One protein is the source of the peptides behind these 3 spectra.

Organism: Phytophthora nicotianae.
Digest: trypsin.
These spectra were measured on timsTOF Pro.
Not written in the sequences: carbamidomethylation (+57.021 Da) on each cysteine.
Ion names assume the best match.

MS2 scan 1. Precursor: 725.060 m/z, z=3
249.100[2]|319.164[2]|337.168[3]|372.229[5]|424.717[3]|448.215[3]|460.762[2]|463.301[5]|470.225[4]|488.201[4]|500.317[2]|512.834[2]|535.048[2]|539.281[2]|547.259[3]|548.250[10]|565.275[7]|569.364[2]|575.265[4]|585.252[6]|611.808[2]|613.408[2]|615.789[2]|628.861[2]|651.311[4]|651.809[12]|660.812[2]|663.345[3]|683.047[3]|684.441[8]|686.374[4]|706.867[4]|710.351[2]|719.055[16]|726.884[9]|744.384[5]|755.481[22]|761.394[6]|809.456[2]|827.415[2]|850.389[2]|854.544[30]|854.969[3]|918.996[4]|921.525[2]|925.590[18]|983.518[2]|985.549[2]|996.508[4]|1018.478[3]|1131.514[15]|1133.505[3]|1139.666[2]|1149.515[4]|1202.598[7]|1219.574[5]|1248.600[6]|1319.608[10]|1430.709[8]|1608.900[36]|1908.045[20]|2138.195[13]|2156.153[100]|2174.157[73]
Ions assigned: y(3) at 372.229, y(4) at 500.317, y(5) at 613.408, y(6) at 684.441, y(7) at 755.481, y(8) at 854.544, y(9) at 925.590, y(9)++ at 463.301, y(10)++ at 512.834, y(11) at 1139.666, y(16) at 1608.900, y(18)++ at 918.996, y(19) at 1908.045, b(3) at 337.168, b(5) at 565.275, b(7) at 761.394, b(8)++ at 424.717, b(11) at 1149.515, b(11)++ at 575.265, b(12) at 1248.600, b(13) at 1319.608, b(2)-NH3 at 249.100, b(5)-H2O at 547.259, b(5)-NH3 at 548.250, b(11)-H2O at 1131.514, b(12)-H2O++ at 615.789, b(13)-H2O++ at 651.311, b(13)-NH3++ at 651.809, precursor-H2O+++ at 719.055, internal PVSAD at 470.225, internal PVSADD at 585.252
Interpretation: QHAEVPVSADDVAVAAIKPQK [0.99]

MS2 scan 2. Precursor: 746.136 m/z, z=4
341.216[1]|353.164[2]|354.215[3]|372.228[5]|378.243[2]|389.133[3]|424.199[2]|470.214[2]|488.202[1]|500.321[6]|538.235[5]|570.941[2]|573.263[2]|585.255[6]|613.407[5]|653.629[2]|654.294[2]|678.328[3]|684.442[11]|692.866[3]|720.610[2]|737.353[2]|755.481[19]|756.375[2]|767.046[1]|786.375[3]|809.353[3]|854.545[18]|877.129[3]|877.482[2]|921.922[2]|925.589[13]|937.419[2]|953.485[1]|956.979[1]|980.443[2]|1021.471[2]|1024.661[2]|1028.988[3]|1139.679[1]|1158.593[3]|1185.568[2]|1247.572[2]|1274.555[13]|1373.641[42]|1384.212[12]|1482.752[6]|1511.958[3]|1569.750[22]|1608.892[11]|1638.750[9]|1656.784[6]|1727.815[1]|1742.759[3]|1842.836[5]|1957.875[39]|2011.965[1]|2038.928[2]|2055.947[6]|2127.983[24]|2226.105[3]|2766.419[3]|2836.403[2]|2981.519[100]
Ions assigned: y(3) at 372.228, y(4) at 500.321, y(5) at 613.407, y(6) at 684.442, y(7) at 755.481, y(7)++ at 378.243, y(8) at 854.545, y(9) at 925.589, y(10) at 1024.661, y(11) at 1139.679, y(16) at 1608.892, y(26)+++ at 877.129, y(27) at 2766.419, b(3) at 353.164, b(4) at 424.199, b(8) at 809.353, b(9) at 937.419, b(11)++ at 573.263, b(12) at 1274.555, b(13) at 1373.641, b(15) at 1569.750, b(16) at 1656.784, b(17) at 1727.815, b(18) at 1842.836, b(18)++ at 921.922, b(19) at 1957.875, b(20)++ at 1028.988, b(21) at 2127.983, y(3)-H2O at 354.215, b(16)-H2O at 1638.750, b(20)-H2O at 2038.928, precursor at 2981.519, internal SADD at 389.133, internal PVSADD at 585.255
Interpretation: SQHADAQAQHAEVPVSADDVAVAAIKPQK [0.99]

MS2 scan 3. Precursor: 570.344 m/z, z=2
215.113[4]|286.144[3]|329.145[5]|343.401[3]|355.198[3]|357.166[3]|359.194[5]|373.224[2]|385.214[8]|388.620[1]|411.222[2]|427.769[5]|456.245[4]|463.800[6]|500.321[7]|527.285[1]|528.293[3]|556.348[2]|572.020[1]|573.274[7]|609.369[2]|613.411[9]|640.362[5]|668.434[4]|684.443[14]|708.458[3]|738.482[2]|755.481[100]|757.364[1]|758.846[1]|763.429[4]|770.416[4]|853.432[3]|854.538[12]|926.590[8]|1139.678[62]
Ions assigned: y(4) at 500.321, y(5) at 613.411, y(6) at 684.443, y(7) at 755.481, y(8) at 854.538, y(8)++ at 427.769, b(3) at 286.144, b(4) at 385.214, b(5) at 456.245, b(6) at 527.285, b(7) at 640.362, y(3)-NH3 at 355.198, precursor at 1139.678
Interpretation: DVAVAAIKPQK [0.99]

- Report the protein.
  Uncharacterized protein (AM587_10017260, W2L534).

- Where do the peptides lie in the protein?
  SQHADAQAQHAEVPVSADDVAVAAIKPQK (4-32), QHAEVPVSADDVAVAAIKPQK (12-32), DVAVAAIKPQK (22-32).

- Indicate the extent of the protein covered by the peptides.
  Coverage: 29 of 126 residues, 23%.